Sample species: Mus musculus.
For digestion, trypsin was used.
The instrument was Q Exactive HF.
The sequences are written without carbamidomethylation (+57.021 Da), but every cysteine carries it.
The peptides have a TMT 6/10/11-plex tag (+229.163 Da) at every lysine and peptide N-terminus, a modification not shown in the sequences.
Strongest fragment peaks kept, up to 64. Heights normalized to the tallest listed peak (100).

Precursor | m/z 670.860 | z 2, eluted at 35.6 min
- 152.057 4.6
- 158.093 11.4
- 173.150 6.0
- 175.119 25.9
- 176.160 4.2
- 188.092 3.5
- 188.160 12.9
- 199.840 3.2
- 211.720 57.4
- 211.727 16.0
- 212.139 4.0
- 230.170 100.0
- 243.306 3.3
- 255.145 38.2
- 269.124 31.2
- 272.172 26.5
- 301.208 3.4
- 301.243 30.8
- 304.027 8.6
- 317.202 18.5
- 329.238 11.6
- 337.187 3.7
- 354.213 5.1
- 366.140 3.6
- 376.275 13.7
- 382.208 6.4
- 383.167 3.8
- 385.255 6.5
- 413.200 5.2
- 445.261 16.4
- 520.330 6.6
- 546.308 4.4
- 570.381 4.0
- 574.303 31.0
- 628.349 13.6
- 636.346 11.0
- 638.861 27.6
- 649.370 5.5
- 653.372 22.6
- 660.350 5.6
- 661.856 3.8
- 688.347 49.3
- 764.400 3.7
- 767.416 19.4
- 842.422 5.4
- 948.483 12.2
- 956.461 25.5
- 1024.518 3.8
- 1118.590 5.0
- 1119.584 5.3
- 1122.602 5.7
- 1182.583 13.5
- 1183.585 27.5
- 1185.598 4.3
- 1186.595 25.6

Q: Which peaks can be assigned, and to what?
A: {"y1 +R": 175.119, "y2 +P": 272.172, "y3 +L": 385.255, "y6 +PGN": 653.372, "y7 +N": 767.416, "y9 +QE": 1024.518, "b1 +S": 317.202, "b2 +Q": 445.261, "b3 +E": 574.303, "b4 +N": 688.347, "b6 +PG": 842.422, "b7 +N": 956.461, "y1-NH3": 158.093, "y2-NH3": 255.145, "y6-NH3": 636.346, "a3": 546.308, "a4": 660.350, "parent-H2O++": 661.856, "int NPG": 269.124, "int PGNL": 382.208, "int NPGN": 383.167, "tag ion": 230.170}

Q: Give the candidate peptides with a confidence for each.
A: SQENPGNLPR
Confidence: very strong, 99%

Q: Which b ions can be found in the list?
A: b1, b2, b3, b4, b6 and b7.

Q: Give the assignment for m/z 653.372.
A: m/z 653.372 is identified as y6, representing the last 6 residues (PGNLPR), charge 1+.

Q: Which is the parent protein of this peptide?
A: Protein FAM234A (Fam234a, Q8C0Z1), residues 21 to 30.

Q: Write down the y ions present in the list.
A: y1, y2, y3, y6, y7 and y9.